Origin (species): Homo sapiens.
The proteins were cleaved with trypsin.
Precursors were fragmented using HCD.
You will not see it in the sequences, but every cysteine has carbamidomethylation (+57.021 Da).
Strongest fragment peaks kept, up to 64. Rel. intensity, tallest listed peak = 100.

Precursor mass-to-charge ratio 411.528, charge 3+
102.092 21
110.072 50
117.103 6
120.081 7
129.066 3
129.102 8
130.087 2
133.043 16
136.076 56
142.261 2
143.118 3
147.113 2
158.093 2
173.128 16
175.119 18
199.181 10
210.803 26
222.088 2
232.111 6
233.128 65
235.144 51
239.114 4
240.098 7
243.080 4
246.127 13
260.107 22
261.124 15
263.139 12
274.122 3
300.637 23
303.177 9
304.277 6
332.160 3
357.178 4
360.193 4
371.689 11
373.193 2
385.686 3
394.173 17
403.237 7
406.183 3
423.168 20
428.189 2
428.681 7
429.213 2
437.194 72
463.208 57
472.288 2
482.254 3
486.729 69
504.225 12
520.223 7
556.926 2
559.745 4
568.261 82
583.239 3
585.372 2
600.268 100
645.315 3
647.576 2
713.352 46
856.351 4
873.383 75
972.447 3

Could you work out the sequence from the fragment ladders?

The precursor at m/z 411.528 with charge 3+ has a neutral mass of 1231.562 Da.

y ladder (C-terminus first), start = water + proton (19.018):
y1 175.119: +156.101 = R
y2 303.177: +128.058 = Q
y3 463.208: +160.031 = C(+57.02)
y4 600.268: +137.060 = H
y5 713.352: +113.084 = L/I
y6 873.383: +160.031 = C(+57.02)
y7 972.447: +99.064 = V
Whole peptide (MH+) minus the last y ion: 260.12 = perhaps L/I + M(+15.99), or P + Y (order unknown)

b series, N-terminal end first, starting from the mass of a proton (1.007):
b2 261.124: +260.117 = perhaps L/I + M(+15.99), or P + Y (order unknown)
b3 360.193: +99.069 = V
b4 520.223: +160.030 = C(+57.02)

These steps get as far as {260.117}VCLHCQR, leaving the gaps open. L = Leu or Ile.

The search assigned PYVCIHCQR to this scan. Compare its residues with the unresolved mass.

260.117 = PY (calculated 260.116)
Its calculated mass is 1231.559 Da, and the precursor gives 1231.562.

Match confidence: firm, 99%
Fragment ions:
- 600.27: y4
- 568.26: y8++
- 873.38: y6
- 437.19: y6++
- 486.73: y7++
- 233.13: a2
- 463.21: y3
- 136.08: Imm-Y
- 235.14: int. YV-CO
- 110.07: Imm-H
- 713.35: y5
- 300.64: y4++
- 260.11: int. VC
- 423.17: int. YVC
- 175.12: y1
- 133.04: Imm-C(cam)
- 261.12: b2
- 246.13: int. CI-CO
- 263.14: int. YV
- 303.18: y2
- 428.68: y6-NH3++
- 520.22: b4
- 232.11: y3++
- 559.75: y8-NH3++
- 357.18: y5++
- 360.19: b3
- 856.35: y6-NH3
- 972.45: y7
- 583.24: y4-NH3
- 274.12: int. CI
- 385.69: b6++
- 373.19: int. VCI
- 158.09: y1-NH3